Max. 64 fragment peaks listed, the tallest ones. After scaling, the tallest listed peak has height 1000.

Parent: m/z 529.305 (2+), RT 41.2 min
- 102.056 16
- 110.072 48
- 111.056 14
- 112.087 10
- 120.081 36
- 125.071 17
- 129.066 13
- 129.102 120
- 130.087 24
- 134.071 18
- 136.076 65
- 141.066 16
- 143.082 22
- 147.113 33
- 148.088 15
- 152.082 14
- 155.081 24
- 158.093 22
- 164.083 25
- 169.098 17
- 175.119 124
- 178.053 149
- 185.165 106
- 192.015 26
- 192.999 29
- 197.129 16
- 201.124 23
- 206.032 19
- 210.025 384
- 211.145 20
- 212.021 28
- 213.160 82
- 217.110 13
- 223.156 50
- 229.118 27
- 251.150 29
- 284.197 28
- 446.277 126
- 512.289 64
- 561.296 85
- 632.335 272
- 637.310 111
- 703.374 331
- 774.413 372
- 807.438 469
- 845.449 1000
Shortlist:
* VLAAAADVTAR (prob. 99%)
Molecular formula: C45H80N14O15
Matched intensity: 57%
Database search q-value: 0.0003
Protein: Phosphate acetyltransferase (CHLRE_17g699000v5, A0A2K3CNT9)
Position in protein: 503-513
Observed mass: 1056.595 Da
Order not shown by the fragments: V1-L2, V8-A10
Annotation: {"immonium R-NH3": 112.087, "int(AA)": 143.082, "y1-NH3": 158.093, "y1": 175.119, "a2": 185.165, "int(VT)": 201.124, "b2": 213.160, "b3": 284.197, "y4": 446.277, "y5": 561.296, "y6": 632.335, "y7": 703.374, "y8": 774.413, "y9": 845.449}

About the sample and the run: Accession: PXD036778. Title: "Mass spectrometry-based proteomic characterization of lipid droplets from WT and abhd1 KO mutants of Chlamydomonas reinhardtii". Origin (species): Chlamydomonas reinhardtii. Conditions of this sample: material: isolated lipid droplets; treatment: nitrogen starvation; genotype: abhd1-1 knockout. The sample was digested using trypsin. MS used: Q Exactive HF.